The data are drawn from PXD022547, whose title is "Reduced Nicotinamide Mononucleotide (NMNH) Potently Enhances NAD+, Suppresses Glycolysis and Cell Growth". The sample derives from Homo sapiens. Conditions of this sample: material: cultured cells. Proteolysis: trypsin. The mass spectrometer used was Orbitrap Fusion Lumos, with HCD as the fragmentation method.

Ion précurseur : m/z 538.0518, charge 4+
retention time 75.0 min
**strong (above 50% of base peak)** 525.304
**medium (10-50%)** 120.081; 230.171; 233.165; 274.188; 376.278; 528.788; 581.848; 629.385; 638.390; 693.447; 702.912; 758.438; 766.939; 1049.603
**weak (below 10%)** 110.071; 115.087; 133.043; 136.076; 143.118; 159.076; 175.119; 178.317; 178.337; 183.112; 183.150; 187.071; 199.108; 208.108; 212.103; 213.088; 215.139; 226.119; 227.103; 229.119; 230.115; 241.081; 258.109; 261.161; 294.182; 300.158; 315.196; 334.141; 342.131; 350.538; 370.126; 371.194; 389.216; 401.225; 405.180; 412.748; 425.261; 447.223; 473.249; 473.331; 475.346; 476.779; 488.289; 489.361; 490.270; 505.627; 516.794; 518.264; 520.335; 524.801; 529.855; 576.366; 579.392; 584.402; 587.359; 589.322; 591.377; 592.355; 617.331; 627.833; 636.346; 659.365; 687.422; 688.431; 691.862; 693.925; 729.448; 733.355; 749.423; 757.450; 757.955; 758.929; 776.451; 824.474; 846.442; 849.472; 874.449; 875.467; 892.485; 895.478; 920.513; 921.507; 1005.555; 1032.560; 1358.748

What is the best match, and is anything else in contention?
LFADAVQELLPQYK[TMT6plex]ER
Assignment confidence: almost certain

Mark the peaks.
imm F 120.081 | imm Y 136.076 | int. AD-28 159.076 | y1 175.119 | int. AD 187.071 | int. PQ 226.119 | int. QE-28 230.115 | tag ion 230.171 | a2 233.165 | int. QE 258.109 | b2 261.161 | int. FAD 334.141 | y6^3 350.538 | int. QEL 371.194 | int. FADA 405.180 | y4^2 412.748 | b4 447.223 | y5^2 476.779 | a5 490.270 | y6-17^2 516.794 | b5 518.264 | y6^2 525.304 | y7^2 581.848 | b6 617.331 | y8-18^2 629.385 | y8^2 638.390 | y9^2 702.912 | y10-17^2 758.438 | y10^2 766.939 | y4 824.474 | a8 846.442 | b8 874.449 | y6-17 1032.560 | y6 1049.603

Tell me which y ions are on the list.
y1, y4, y5, y6, y7, y8, y9 and y10.

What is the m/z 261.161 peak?
Ion b2 is the peak at m/z 261.161: the first 2 residues (LF), charge 1+.

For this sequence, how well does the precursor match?
The calculated m/z comes out at 538.0518, for an error of 0.0 ppm.